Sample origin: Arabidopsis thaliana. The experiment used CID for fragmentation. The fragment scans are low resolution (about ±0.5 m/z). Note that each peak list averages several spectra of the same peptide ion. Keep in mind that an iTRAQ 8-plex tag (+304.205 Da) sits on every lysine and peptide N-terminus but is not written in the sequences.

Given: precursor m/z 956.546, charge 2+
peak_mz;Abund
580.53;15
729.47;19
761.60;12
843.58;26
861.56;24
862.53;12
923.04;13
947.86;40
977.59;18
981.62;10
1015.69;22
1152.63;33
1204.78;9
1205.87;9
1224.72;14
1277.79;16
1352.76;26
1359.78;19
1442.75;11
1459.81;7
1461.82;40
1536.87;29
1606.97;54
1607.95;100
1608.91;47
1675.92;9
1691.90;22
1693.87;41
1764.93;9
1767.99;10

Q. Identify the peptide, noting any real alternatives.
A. AALEATATGLEEK (0.99)

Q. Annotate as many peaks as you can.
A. 580.53 is y2 | 843.58 is b6-H2O | 861.56 is b6 | 947.86 is prec-H2O++ | 1015.69 is b8-H2O | 1152.63 is y8 | 1352.76 is y10 | 1461.82 is b12 | 1536.87 is y12

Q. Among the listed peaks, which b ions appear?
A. b6 and b12.

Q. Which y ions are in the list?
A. y2, y8, y10 and y12.

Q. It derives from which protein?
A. Xylulose kinase 2 (XK2, Q949W8), residues 235 to 247.

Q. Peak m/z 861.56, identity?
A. Ion b6 is the peak at m/z 861.56: the first 6 residues (AALEAT), charge 1+.